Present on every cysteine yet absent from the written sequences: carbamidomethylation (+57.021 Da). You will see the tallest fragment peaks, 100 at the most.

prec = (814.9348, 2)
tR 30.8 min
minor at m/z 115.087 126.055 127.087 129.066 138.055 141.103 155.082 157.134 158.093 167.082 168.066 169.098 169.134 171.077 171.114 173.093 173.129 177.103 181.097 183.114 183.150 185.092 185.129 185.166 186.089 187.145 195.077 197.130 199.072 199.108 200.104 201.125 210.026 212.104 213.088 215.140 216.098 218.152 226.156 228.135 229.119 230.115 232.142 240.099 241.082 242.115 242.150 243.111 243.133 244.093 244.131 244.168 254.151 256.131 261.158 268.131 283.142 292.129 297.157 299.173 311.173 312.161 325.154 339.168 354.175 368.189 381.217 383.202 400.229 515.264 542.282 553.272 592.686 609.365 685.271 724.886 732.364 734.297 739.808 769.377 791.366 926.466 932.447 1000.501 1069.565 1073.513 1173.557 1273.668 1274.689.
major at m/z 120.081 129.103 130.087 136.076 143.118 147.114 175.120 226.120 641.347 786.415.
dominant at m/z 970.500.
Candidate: GLGQGFVPSPTSTPAGR, probability 99%
PTMs: none | Chemical formula: C71H113N21O23 | Theoretical neutral mass: 1627.8318 Da | Precursor error: +14.3 ppm | Share of listed intensity explained: 34% | Bond coverage: 9 of 16 | Precursor neutral mass: 1627.855 Da
Peak labels:
| m/z | ion |
|---|---|
| 120.081 | imm F |
| 143.118 | a2 |
| 158.093 | y1-NH3 |
| 171.114 | b2 |
| 175.120 | y1 |
| 226.120 | int. PAG |
| 228.135 | b3 |
| 232.142 | y2 |
| 243.111 | int. GQG |
| 299.173 | int. LGQ |
| 339.168 | b4-NH3 |
| 381.217 | int. VPSP |
| 383.202 | y4-NH3 |
| 400.229 | y4 |
| 641.347 | b7-H2O |
| 786.415 | y8 |
| 970.500 | y10 |
| 1069.565 | y11 |
| 1273.668 | y13 |

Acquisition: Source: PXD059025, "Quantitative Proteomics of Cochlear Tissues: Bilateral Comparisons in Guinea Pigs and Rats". Species listed for the study: Rattus norvegicus and Cavia porcellus. Conditions of this sample: run type: fraction series; material: cochlea (whole tissue); health: healthy; extract: SDS-PAGE in-gel trypsin digest; fraction: gel slice 2. Protease used: trypsin. MS/MS on Q Exactive, fragmentation by HCD.